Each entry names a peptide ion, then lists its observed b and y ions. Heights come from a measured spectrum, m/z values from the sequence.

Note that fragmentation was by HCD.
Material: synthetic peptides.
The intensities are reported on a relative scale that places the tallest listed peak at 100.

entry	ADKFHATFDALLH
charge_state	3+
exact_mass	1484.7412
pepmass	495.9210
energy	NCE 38
Peak m/z  height  annotation
156.077  100  y1
187.071  8  b2
269.161  25  y2
300.150  13  b5++
335.669  3  b6++
382.245  4  y3
453.282  4  y4
459.727  1  b8++
462.235  3  b4
512.764  1  y9++
517.241  4  b9++
552.759  1  b10++
568.309  5  y5
586.298  1  y10++
599.294  8  b5
670.331  2  b6
715.377  3  y6
771.378  1  b7
816.425  2  y7
887.462  1  y8
918.447  1  b8
1033.474  3  b9
1104.511  3  b10

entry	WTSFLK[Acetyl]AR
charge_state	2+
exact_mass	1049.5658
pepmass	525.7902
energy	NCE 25
Peak m/z  height  annotation
175.119  3  y1
246.156  13  y2
288.134  31  b2
338.711  3  y5++
375.166  2  b3
382.227  2  y6++
416.262  19  y3
529.346  19  y4
635.319  2  b5
676.414  19  y5
763.446  100  y6
864.494  29  y7

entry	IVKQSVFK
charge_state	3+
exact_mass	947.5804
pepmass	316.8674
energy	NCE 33
Peak m/z  height  annotation
147.113  75  y1
213.160  4  b2
294.181  100  y2
368.721  18  y6++
393.250  18  y3
418.255  2  y7++
469.313  2  b4
480.282  36  y4
608.340  44  y5
736.435  25  y6

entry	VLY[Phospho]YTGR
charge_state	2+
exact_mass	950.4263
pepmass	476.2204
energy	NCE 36
Peak m/z  height  annotation
175.119  15  y1
213.160  13  b2
232.140  14  y2
333.188  19  y3
426.686  9  y6++
456.189  7  b3
496.251  44  y4
739.281  100  y5
852.365  41  y6

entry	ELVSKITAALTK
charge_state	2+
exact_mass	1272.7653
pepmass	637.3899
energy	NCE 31
Peak m/z  height  annotation
147.113  14  y1
243.134  100  b2
248.160  26  y2
342.202  15  b3
361.245  7  y3
423.276  4  y8++
429.234  5  b4
432.282  8  y4
457.271  7  b9++
466.792  18  y9++
503.319  8  y5
516.327  30  y10++
557.329  4  b5
572.869  15  y11++
604.366  28  y6
670.413  5  b6
717.451  35  y7
845.545  18  y8
913.535  22  b9
932.578  54  y9
1026.619  16  b10
1031.646  19  y10

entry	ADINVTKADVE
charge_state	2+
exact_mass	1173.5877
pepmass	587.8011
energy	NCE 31
Peak m/z  height  annotation
148.060  64  y1
187.071  25  b2
247.129  22  y2
300.155  22  b3
371.708  4  b7++
414.198  23  b4
433.193  4  y4
438.227  1  y8++
464.740  6  b9++
494.769  4  y9++
513.267  22  b5
561.288  25  y5
662.336  100  y6
742.409  7  b7
761.404  42  y7
813.446  5  b8
875.447  56  y8
928.473  33  b9
988.531  5  y9
1027.542  7  b10
1103.558  2  y10

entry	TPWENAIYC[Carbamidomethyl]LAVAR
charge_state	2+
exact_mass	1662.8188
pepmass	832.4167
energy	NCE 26
Peak m/z  height  annotation
175.119  7  y1
199.108  16  b2
246.156  15  y2
345.224  11  y3
385.187  19  b3
416.262  14  y4
514.230  30  b4
529.346  7  y5
628.273  16  b5
689.376  32  y6
699.310  25  b6
733.366  28  y12++
781.893  56  y13++
812.394  17  b7
852.440  100  y7
965.524  60  y8
975.457  5  b8
1036.561  34  y9
1135.488  3  b9
1150.604  55  y10
1248.572  2  b10
1279.646  39  y11
1319.609  3  b11
1418.677  1  b12
1465.726  22  y12